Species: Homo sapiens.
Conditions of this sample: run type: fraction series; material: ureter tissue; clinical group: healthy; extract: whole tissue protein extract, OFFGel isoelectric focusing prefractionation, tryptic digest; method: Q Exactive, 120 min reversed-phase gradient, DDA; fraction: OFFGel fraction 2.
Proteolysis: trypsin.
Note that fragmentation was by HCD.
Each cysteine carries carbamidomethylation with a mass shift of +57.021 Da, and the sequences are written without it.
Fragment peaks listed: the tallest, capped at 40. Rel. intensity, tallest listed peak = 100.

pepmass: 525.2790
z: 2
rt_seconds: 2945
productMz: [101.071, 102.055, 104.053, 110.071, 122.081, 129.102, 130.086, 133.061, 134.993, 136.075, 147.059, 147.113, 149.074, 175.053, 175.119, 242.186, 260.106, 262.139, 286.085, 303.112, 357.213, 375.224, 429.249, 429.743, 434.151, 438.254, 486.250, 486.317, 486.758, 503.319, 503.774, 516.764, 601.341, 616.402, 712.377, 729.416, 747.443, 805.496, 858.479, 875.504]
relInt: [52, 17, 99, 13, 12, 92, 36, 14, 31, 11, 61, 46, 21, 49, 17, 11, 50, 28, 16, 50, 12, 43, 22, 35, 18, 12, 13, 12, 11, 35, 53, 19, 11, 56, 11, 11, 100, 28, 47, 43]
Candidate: [Carbamyl]-MQMLKLDK
Confidence in the match: 99%
Close rivals: -
Modified residues: carbamylation on the N-terminus | Formula: C44H80N12O13S2 | Mass error: +2.4 ppm | Explained intensity: 78% | Bond coverage: 7 of 7
What each peak is:
- y1, 147.113
- y2, 262.139
- y3, 375.224
- y4, 503.319
- y5, 616.402
- y6, 747.443
- y7, 875.504
- y7^2, 438.254
- b1, 175.053
- b2, 303.112
- b3, 434.151
- y1-H2O, 129.102
- y1-NH3, 130.086
- y3-H2O, 357.213
- y7-NH3, 858.479
- y7-H2O^2, 429.249
- y7-NH3^2, 429.743
- b2-NH3, 286.085
- a1, 147.059
- parent-NH3^2, 516.764
- int. LK, 242.186
- int. QM, 260.106
- Imm-Q, 101.071
- Imm-M, 104.053